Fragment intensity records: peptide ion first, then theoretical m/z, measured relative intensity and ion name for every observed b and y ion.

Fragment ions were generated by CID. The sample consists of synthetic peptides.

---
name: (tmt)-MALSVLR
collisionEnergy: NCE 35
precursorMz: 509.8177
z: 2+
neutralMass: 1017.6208
x: [731.432, 844.516, 632.364, 658.425, 175.119, 361.211, 545.332, 432.248, 587.388, 474.303, 288.203, 387.271]
height: [100.0, 75.0, 54.0, 52.0, 45.0, 25.0, 24.0, 20.0, 16.0, 12.0, 4.0, 4.0]
label: ["b5+", "b6+", "b4+", "y6+", "y1+", "b1+", "b3+", "b2+", "y5+", "y4+", "y2+", "y3+"]

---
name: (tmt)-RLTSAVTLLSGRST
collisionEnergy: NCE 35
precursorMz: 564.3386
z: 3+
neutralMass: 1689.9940
x: [536.340, 620.336, 507.252, 592.882, 479.798, 636.398, 733.420, 429.274, 834.468, 420.220, 379.740, 857.541, 758.472, 958.588, 1071.672, 344.221, 742.959, 933.536, 300.705, 546.306, 664.909, 786.475, 310.672, 386.271, 687.435, 1004.573, 193.639, 363.199, 502.790, 600.403]
height: [100.0, 82.0, 80.0, 54.0, 51.0, 32.0, 29.0, 28.0, 28.0, 23.0, 16.0, 15.0, 14.0, 12.0, 7.0, 6.0, 6.0, 4.0, 3.0, 3.0, 3.0, 3.0, 2.0, 2.0, 2.0, 2.0, 1.0, 1.0, 1.0, 1.0]
label: ["b8++", "y6+", "y5+", "b9++", "b7++", "b10++", "y7+", "b6++", "y8+", "y4+", "b5++", "b6+", "b5+", "b7+", "b8+", "b4++", "b12++", "y9+", "b3++", "y11++", "b11++", "b13++", "y6++", "b1+", "b4+", "y10+", "b1++", "y3+", "y10++", "b3+"]

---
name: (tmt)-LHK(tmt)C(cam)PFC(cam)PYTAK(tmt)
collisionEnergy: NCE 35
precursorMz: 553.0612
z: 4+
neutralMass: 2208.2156
x: [467.923, 701.380, 588.311, 447.313, 548.361, 404.742, 621.365, 376.276, 606.818, 808.477, 414.579, 499.305, 611.990, 831.438, 484.757, 622.997, 500.274, 274.684, 419.289, 686.833, 711.424, 333.205]
height: [100.0, 54.0, 41.0, 24.0, 20.0, 17.0, 17.0, 14.0, 13.0, 12.0, 10.0, 10.0, 8.0, 7.0, 5.0, 5.0, 3.0, 2.0, 2.0, 2.0, 2.0, 1.0]
label: ["b7+++", "b7++", "b10+++", "y2+", "y3+", "y5++", "b6++", "y1+", "y8++", "y5+", "b6+++", "b4++", "b11+++", "b9++", "y6++", "y11+++", "b8+++", "y3++", "b3++", "y9++", "y4+", "b4+++"]

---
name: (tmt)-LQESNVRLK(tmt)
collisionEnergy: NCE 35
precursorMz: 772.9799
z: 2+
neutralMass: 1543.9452
x: [945.604, 1202.705, 600.355, 376.276, 744.529, 473.306, 528.804, 343.254, 489.360, 1074.647, 471.313, 1056.600, 601.856, 687.387, 1169.684, 801.430, 585.346, 645.461, 900.499, 858.572, 537.827]
height: [100.0, 93.3, 83.3, 73.3, 66.7, 56.7, 53.3, 50.0, 50.0, 50.0, 43.3, 40.0, 36.7, 33.3, 33.3, 30.0, 26.7, 26.7, 23.3, 20.0, 10.0]
label: ["y6+", "y8+", "b3+", "y1+", "y4+", "y6++", "b7++", "b1+", "y2+", "y7+", "b2+", "b7+", "y8++", "b4+", "b8+", "b5+", "b8++", "y3+", "b6+", "y5+", "y7++"]

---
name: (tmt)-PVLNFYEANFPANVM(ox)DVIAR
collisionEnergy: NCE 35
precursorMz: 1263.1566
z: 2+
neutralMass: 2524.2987
x: [1092.593, 1424.741, 1101.572, 458.309, 653.418, 800.487, 963.550, 1163.630, 1277.673, 539.375, 1433.721, 426.291, 1362.683, 1562.763]
height: [100.0, 100.0, 83.3, 50.0, 50.0, 50.0, 50.0, 50.0, 50.0, 33.3, 33.3, 16.7, 16.7, 16.7]
label: ["b7+", "b10+", "y10+", "y4+", "b4+", "b5+", "b6+", "b8+", "b9+", "b3+", "y13+", "b2+", "y12+", "y14+"]

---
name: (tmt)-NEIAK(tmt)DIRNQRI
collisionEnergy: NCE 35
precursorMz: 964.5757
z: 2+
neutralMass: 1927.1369
x: [1129.662, 899.028, 799.490, 728.451, 686.406, 756.949, 820.978, 473.256, 530.305, 792.973, 914.517, 1014.635, 657.377, 671.909, 586.340, 1398.847, 1512.890, 344.213, 416.262, 699.927, 1242.746, 1455.896, 400.248, 565.335, 1342.812, 1640.948]
height: [100.0, 73.0, 67.0, 11.0, 7.0, 6.0, 6.0, 5.0, 5.0, 5.0, 5.0, 5.0, 4.0, 4.0, 3.0, 3.0, 3.0, 2.0, 2.0, 2.0, 2.0, 2.0, 1.0, 1.0, 1.0, 1.0]
label: ["b6+", "b11++", "y6+", "y10++", "y5+", "b9++", "b10++", "b2+", "y4+", "y11++", "y7+", "b5+", "b4+", "y9++", "b3+", "b8+", "b9+", "b1+", "y3+", "b8++", "b7+", "y10+", "y6++", "b6++", "y9+", "b10+"]

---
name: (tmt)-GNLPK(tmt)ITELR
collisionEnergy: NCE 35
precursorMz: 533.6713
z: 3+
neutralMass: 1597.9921
x: [656.405, 656.911, 288.203, 712.948, 484.818, 591.884, 514.319, 541.360, 175.119, 401.235, 543.348, 518.293, 599.890, 631.377, 611.371, 287.192, 417.246, 494.821, 1085.688]
height: [100.0, 81.0, 33.0, 33.0, 28.0, 25.0, 18.0, 15.0, 11.0, 10.0, 9.0, 7.0, 5.0, 4.0, 3.0, 2.0, 2.0, 2.0, 2.0]
label: ["b8++", "y9++", "y2+", "b9++", "b5++", "b7++", "b3+", "b6++", "y1+", "b2+", "y7++", "y4+", "y8++", "y5+", "b4+", "b1+", "y3+", "y6++", "y7+"]

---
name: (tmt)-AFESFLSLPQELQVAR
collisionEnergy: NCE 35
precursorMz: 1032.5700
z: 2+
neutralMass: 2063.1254
x: [940.521, 1140.637, 924.503, 811.419, 1011.535, 1253.721, 1487.822, 577.318, 1053.605, 1124.619, 664.350, 586.367, 1400.790, 1616.864, 1763.933, 448.276, 1478.773, 1890.021, 301.207, 473.283, 715.410, 1591.857, 843.468, 1349.730, 1719.916, 1818.984, 345.224]
height: [100.0, 47.0, 43.0, 29.0, 25.0, 25.0, 24.0, 21.0, 20.0, 20.0, 18.0, 14.0, 13.0, 9.0, 9.0, 8.0, 6.0, 4.0, 3.0, 3.0, 3.0, 3.0, 2.0, 2.0, 2.0, 2.0, 1.0]
label: ["y8+", "y10+", "b6+", "b5+", "b7+", "y11+", "y13+", "b3+", "y9+", "b8+", "b4+", "y5+", "y12+", "y14+", "y15+", "b2+", "b11+", "b15+", "b1+", "y4+", "y6+", "b12+", "y7+", "b10+", "b13+", "b14+", "y3+"]

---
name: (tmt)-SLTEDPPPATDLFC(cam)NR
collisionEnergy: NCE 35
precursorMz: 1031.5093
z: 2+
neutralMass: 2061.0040
x: [775.404, 1287.615, 709.345, 660.377, 1093.510, 1190.562, 430.286, 531.334, 872.456, 1353.674, 873.412, 925.420, 1402.642]
height: [100.0, 88.0, 9.0, 4.0, 3.0, 3.0, 2.0, 2.0, 2.0, 2.0, 1.0, 1.0, 1.0]
label: ["b5+", "y11+", "y5+", "b4+", "y9+", "y10+", "b2+", "b3+", "b6+", "b11+", "y15++", "y7+", "y12+"]